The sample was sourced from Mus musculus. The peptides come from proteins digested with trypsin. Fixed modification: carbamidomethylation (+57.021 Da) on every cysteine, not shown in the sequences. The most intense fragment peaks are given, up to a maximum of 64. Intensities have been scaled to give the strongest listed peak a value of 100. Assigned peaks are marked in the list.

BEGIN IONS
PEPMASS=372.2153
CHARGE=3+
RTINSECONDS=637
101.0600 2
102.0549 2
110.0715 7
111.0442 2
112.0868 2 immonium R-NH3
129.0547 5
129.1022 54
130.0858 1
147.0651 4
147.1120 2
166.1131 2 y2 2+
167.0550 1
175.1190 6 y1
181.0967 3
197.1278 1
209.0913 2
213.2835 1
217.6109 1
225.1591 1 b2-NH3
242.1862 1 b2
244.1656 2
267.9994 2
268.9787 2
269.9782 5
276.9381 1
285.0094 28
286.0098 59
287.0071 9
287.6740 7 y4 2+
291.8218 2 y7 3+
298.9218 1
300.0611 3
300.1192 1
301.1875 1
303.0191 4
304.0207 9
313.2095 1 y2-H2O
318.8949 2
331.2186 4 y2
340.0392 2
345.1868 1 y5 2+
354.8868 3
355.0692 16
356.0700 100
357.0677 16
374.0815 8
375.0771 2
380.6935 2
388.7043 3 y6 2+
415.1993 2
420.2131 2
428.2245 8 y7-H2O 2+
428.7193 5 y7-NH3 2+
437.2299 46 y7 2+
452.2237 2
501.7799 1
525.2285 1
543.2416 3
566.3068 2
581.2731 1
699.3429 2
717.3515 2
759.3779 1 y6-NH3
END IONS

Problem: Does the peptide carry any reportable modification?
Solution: No reportable modification.

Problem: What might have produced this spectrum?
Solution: LKPSDKDRR
Estimated confidence: very strong